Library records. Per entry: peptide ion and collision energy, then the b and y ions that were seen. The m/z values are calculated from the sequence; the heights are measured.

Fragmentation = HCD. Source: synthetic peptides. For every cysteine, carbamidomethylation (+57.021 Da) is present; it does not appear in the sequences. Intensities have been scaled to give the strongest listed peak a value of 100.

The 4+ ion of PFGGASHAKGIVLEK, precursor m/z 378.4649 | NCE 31
mz 147.113 intens 100 [y(1)]; mz 195.123 intens 2 [y(3) 2+]; mz 244.658 intens 6 [y(4) 2+]; mz 245.128 intens 28 [b(2)]; mz 276.155 intens 59 [y(2)]; mz 302.150 intens 9 [b(3)]; mz 304.156 intens 2 [b(10) 3+]; mz 327.653 intens 8 [b(7) 2+]; mz 332.206 intens 3 [y(9) 3+]; mz 341.851 intens 2 [b(11) 3+];
mz 359.171 intens 12 [b(4)]; mz 361.217 intens 2 [y(10) 3+]; mz 363.172 intens 4 [b(8) 2+]; mz 389.239 intens 96 [y(3)]; mz 393.758 intens 5 [y(7) 2+]; mz 403.903 intens 12 [y(12) 3+]; mz 422.910 intens 5 [y(13) 3+]; mz 427.219 intens 7 [b(9) 2+]; mz 430.208 intens 8 [b(5)]; mz 455.730 intens 22 [b(10) 2+];
mz 488.308 intens 45 [y(4)]; mz 497.806 intens 22 [y(9) 2+]; mz 512.272 intens 11 [b(11) 2+]; mz 517.241 intens 4 [b(6)]; mz 541.322 intens 15 [y(10) 2+]; mz 561.806 intens 7 [b(12) 2+]; mz 576.840 intens 10 [y(11) 2+]; mz 601.392 intens 3 [y(5)]; mz 605.351 intens 22 [y(12) 2+]; mz 618.348 intens 5 [b(13) 2+];
mz 633.862 intens 55 [y(13) 2+]; mz 654.299 intens 3 [b(7)]; mz 658.413 intens 21 [y(6)]; mz 725.337 intens 4 [b(8)]; mz 786.508 intens 8 [y(7)]; mz 857.545 intens 9 [y(8)]; mz 910.453 intens 4 [b(10)]; mz 994.604 intens 4 [y(9)]

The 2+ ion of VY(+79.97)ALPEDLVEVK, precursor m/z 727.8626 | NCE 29
mz 147.113 intens 2 [y(1)]; mz 246.181 intens 4 [y(2)]; mz 343.105 intens 28 [b(2)]; mz 375.224 intens 4 [y(3)]; mz 414.142 intens 72 [b(3)]; mz 464.753 intens 2 [y(8) 2+]; mz 474.292 intens 3 [y(4)]; mz 527.227 intens 28 [b(4)]; mz 587.376 intens 4 [y(5)]; mz 702.403 intens 3 [y(6)];
mz 831.446 intens 2 [y(7)]; mz 868.349 intens 2 [b(7)]; mz 928.499 intens 100 [y(8)]; mz 981.433 intens 2 [b(8)]; mz 1041.583 intens 10 [y(9)]; mz 1112.620 intens 21 [y(10)]; mz 1209.544 intens 1 [b(10)]; mz 1355.649 intens 5 [y(11)]

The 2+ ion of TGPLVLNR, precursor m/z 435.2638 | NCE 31
mz 159.076 intens 11 [b(2)]; mz 175.119 intens 9 [y(1)]; mz 256.129 intens 12 [b(3)]; mz 289.162 intens 10 [y(2)]; mz 356.229 intens 32 [y(6) 2+]; mz 369.213 intens 4 [b(4)]; mz 402.246 intens 54 [y(3)]; mz 468.282 intens 3 [b(5)]; mz 501.314 intens 100 [y(4)]; mz 614.398 intens 68 [y(5)];
mz 711.451 intens 28 [y(6)]; mz 768.473 intens 9 [y(7)]

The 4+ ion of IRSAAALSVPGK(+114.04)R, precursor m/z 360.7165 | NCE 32
mz 175.119 intens 11 [y(1)]; mz 270.192 intens 4 [b(2)]; mz 286.169 intens 53 [y(4) 2+]; mz 357.224 intens 7 [b(3)]; mz 417.257 intens 14 [y(2)]; mz 428.262 intens 17 [b(4)]; mz 474.278 intens 23 [y(3)]; mz 499.299 intens 34 [b(5)]; mz 570.336 intens 54 [b(6)]; mz 571.331 intens 100 [y(4)];
mz 670.399 intens 4 [y(5)]; mz 683.420 intens 7 [b(7)]; mz 757.432 intens 10 [y(6)]; mz 770.452 intens 5 [b(8)]

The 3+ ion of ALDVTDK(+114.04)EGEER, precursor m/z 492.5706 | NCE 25
mz 175.119 intens 4 [y(1)]; mz 185.128 intens 25 [b(2)]; mz 300.155 intens 13 [b(3)]; mz 304.162 intens 7 [y(2)]; mz 431.207 intens 8 [y(6) 2+]; mz 433.204 intens 3 [y(3)]; mz 488.720 intens 7 [y(7) 2+]; mz 490.226 intens 23 [y(4)]; mz 539.244 intens 45 [y(8) 2+]; mz 588.778 intens 17 [y(9) 2+];
mz 619.268 intens 19 [y(5)]; mz 646.292 intens 100 [y(10) 2+]; mz 702.834 intens 10 [y(11) 2+]; mz 861.406 intens 7 [y(6)]; mz 976.433 intens 9 [y(7)]; mz 1077.481 intens 17 [y(8)]

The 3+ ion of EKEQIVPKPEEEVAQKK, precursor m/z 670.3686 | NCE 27
mz 147.113 intens 23 [y(1)]; mz 258.145 intens 8 [b(2)]; mz 275.208 intens 15 [y(2)]; mz 387.187 intens 15 [b(3)]; mz 529.280 intens 85 [y(9) 2+]; mz 628.330 intens 15 [b(5)]; mz 641.854 intens 100 [y(11) 2+]; mz 691.388 intens 85 [y(12) 2+]; mz 702.414 intens 8 [y(6)]; mz 727.398 intens 23 [b(6)];
mz 747.930 intens 31 [y(13) 2+]; mz 811.959 intens 31 [y(14) 2+]; mz 831.457 intens 8 [y(7)]; mz 876.481 intens 92 [y(15) 2+]; mz 1057.552 intens 38 [y(9)]; mz 1282.700 intens 15 [y(11)]

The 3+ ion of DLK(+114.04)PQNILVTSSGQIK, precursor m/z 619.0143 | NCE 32
mz 147.113 intens 12 [y(1)]; mz 229.118 intens 9 [b(2)]; mz 260.197 intens 6 [y(2)]; mz 360.698 intens 3 [y(7) 2+]; mz 405.709 intens 7 [b(6) 2+]; mz 445.277 intens 10 [y(4)]; mz 462.251 intens 11 [b(7) 2+]; mz 471.256 intens 53 [b(3)]; mz 518.793 intens 5 [b(8) 2+]; mz 532.309 intens 21 [y(5)];
mz 619.341 intens 73 [y(6)]; mz 692.893 intens 5 [y(13) 2+]; mz 696.367 intens 8 [b(5)]; mz 720.389 intens 100 [y(7)]; mz 810.410 intens 32 [b(6)]; mz 813.962 intens 4 [y(14) 2+]; mz 819.457 intens 87 [y(8)]; mz 923.495 intens 34 [b(7)]; mz 932.541 intens 51 [y(9)]; mz 1036.579 intens 7 [b(8)];
mz 1045.625 intens 6 [y(10)]; mz 1159.668 intens 5 [y(11)]

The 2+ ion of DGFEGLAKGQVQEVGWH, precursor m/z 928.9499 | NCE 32
mz 156.077 intens 100 [y(1)]; mz 320.124 intens 8 [b(3)]; mz 342.156 intens 14 [y(2)]; mz 399.178 intens 30 [y(3)]; mz 449.167 intens 3 [b(4)]; mz 498.246 intens 13 [y(4)]; mz 506.188 intens 10 [b(5)]; mz 584.299 intens 3 [y(10) 2+]; mz 619.272 intens 9 [b(6)]; mz 619.817 intens 5 [y(11) 2+];
mz 627.289 intens 7 [y(5)]; mz 680.331 intens 4 [b(13) 2+]; mz 690.309 intens 6 [b(7)]; mz 704.870 intens 9 [y(13) 2+]; mz 755.347 intens 3 [y(6)]; mz 818.404 intens 3 [b(8)]; mz 871.436 intens 6 [y(16) 2+]; mz 875.426 intens 4 [b(9)]; mz 1003.484 intens 5 [b(10)]; mz 1039.496 intens 19 [y(9)];
mz 1102.553 intens 5 [b(11)]; mz 1167.591 intens 12 [y(10)]; mz 1238.628 intens 12 [y(11)]; mz 1408.733 intens 3 [y(13)]

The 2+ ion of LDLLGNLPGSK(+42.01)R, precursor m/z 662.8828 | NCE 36
mz 175.119 intens 7 [y(1)]; mz 229.118 intens 25 [b(2)]; mz 342.202 intens 24 [b(3)]; mz 345.224 intens 2 [y(2)]; mz 432.257 intens 2 [y(3)]; mz 489.278 intens 6 [y(4)]; mz 512.308 intens 1 [b(5)]; mz 586.331 intens 100 [y(5)]; mz 626.351 intens 4 [b(6)]; mz 699.415 intens 15 [y(6)];
mz 739.435 intens 2 [b(7)]; mz 813.458 intens 15 [y(7)]; mz 870.479 intens 74 [y(8)]; mz 983.563 intens 22 [y(9)]; mz 1096.647 intens 3 [y(10)]; mz 1211.674 intens 2 [y(11)]

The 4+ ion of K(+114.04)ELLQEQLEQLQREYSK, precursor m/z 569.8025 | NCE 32
mz 147.113 intens 21 [y(1)]; mz 199.108 intens 3 [y(3) 2+]; mz 234.145 intens 16 [y(2)]; mz 299.682 intens 3 [b(4) 2+]; mz 363.711 intens 6 [b(5) 2+]; mz 372.188 intens 25 [b(2)]; mz 397.208 intens 12 [y(3)]; mz 405.709 intens 4 [y(6) 2+]; mz 428.232 intens 10 [b(6) 2+]; mz 462.251 intens 13 [y(7) 2+];
mz 485.272 intens 75 [b(3)]; mz 526.280 intens 18 [y(8) 2+]; mz 560.285 intens 5 [y(13) 3+]; mz 590.801 intens 63 [y(9) 2+]; mz 598.356 intens 69 [b(4)]; mz 613.325 intens 5 [b(9) 2+]; mz 647.344 intens 100 [y(10) 2+]; mz 682.352 intens 11 [y(5)]; mz 711.373 intens 54 [y(11) 2+]; mz 726.414 intens 31 [b(5)];
mz 775.894 intens 59 [y(12) 2+]; mz 810.410 intens 18 [y(6)]; mz 839.923 intens 16 [y(13) 2+]; mz 855.457 intens 11 [b(6)]; mz 923.495 intens 20 [y(7)]; mz 983.516 intens 9 [b(7)]; mz 1051.553 intens 15 [y(8)]; mz 1180.596 intens 9 [y(9)]; mz 1293.680 intens 5 [y(10)]

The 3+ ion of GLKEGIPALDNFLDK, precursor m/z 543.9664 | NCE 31
mz 147.113 intens 13 [y(1)]; mz 171.113 intens 4 [b(2)]; mz 243.140 intens 2 [b(5) 2+]; mz 262.140 intens 11 [y(2)]; mz 348.208 intens 20 [b(7) 2+]; mz 375.224 intens 9 [y(3)]; mz 376.185 intens 2 [y(6) 2+]; mz 383.727 intens 5 [b(8) 2+]; mz 428.250 intens 27 [b(4)]; mz 432.727 intens 7 [y(7) 2+];
mz 485.272 intens 13 [b(5)]; mz 516.772 intens 100 [y(9) 2+]; mz 522.292 intens 9 [y(4)]; mz 598.356 intens 71 [b(6)]; mz 636.335 intens 21 [y(5)]; mz 730.393 intens 6 [y(13) 2+]; mz 751.362 intens 60 [y(6)]; mz 766.446 intens 35 [b(8)]; mz 864.446 intens 60 [y(7)]; mz 935.483 intens 36 [y(8)];
mz 1032.536 intens 21 [y(9)]

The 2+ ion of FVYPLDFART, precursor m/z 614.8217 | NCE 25
mz 247.144 intens 57 [b(2)]; mz 347.204 intens 1 [y(3)]; mz 410.222 intens 46 [y(7) 2+]; mz 491.753 intens 100 [y(8) 2+]; mz 494.272 intens 5 [y(4)]; mz 609.299 intens 6 [y(5)]; mz 722.383 intens 7 [y(6)]; mz 819.436 intens 88 [y(7)]; mz 982.499 intens 39 [y(8)]; mz 1081.568 intens 2 [y(9)]

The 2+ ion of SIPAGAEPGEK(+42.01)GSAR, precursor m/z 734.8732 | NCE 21
mz 626.314 intens 3 [b(7)]; mz 634.815 intens 100 [y(13) 2+]; mz 843.432 intens 9 [y(8)]; mz 972.474 intens 2 [y(9)]; mz 1100.533 intens 2 [y(11)]; mz 1268.623 intens 2 [y(13)]

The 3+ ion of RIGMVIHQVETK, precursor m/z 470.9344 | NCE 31
mz 147.113 intens 30 [y(1)]; mz 229.631 intens 1 [b(4) 2+]; mz 248.160 intens 61 [y(2)]; mz 327.214 intens 7 [b(3)]; mz 371.198 intens 41 [y(6) 2+]; mz 377.203 intens 6 [y(3)]; mz 404.237 intens 39 [b(7) 2+]; mz 427.740 intens 5 [y(7) 2+]; mz 458.254 intens 30 [b(4)]; mz 468.266 intens 100 [b(8) 2+];
mz 476.271 intens 16 [y(4)]; mz 477.274 intens 6 [y(8) 2+]; mz 517.800 intens 34 [b(9) 2+]; mz 557.323 intens 75 [b(5)]; mz 571.305 intens 2 [y(10) 2+]; mz 582.321 intens 58 [b(10) 2+]; mz 604.330 intens 26 [y(5)]; mz 627.847 intens 2 [y(11) 2+]; mz 632.845 intens 9 [b(11) 2+]; mz 670.407 intens 77 [b(6)];
mz 741.389 intens 36 [y(6)]; mz 807.466 intens 30 [b(7)]; mz 854.473 intens 6 [y(7)]; mz 935.524 intens 3 [b(8)]